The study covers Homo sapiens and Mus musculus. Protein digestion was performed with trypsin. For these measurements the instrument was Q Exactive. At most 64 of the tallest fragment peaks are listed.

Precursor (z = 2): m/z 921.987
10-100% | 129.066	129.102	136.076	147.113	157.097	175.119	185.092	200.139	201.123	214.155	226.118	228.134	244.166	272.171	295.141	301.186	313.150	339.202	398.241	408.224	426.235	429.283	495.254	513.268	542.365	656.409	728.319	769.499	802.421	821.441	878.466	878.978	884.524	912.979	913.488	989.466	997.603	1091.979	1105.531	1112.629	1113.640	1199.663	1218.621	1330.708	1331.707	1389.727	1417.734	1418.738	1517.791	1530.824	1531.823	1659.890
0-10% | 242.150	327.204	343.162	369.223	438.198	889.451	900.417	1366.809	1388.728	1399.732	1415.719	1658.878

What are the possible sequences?
SPQISMSDIDLNLKGPK, probability 99%

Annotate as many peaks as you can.
y13 13C 1418.738, y13 1417.734, b3 313.150, b4 426.235, y11 1199.663, y1-H2O 129.102, int(PQ) 226.118, y3 301.186, y12 13C 1331.707, a4 398.241, y14 13C 1531.823, int(LN) 228.134, b2 185.092, y12 1330.708, y8 884.524, a2 157.097, y14 1530.824, b5-H2O 495.254, y7 769.499, b5 513.268, precursor-H2O++ 13C 913.488, y4 429.283, y1 147.113, int(LN-CO) 200.139, int(PQI) 339.202, y9 997.603, b3-H2O 295.141, y6 656.409, y10 13C 1113.640, int(QI-CO) 214.155, b4-H2O 408.224, y10 1112.629, y16++ 878.466, int(IS) 201.123, precursor-H2O++ 912.979, y15 13C 1659.890, y2 244.166, y5 542.365, y13-H2O 1399.732, int(QI) 242.150, y15 1658.878, int(DLN) 343.162

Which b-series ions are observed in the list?
b2, b3, b4 and b5.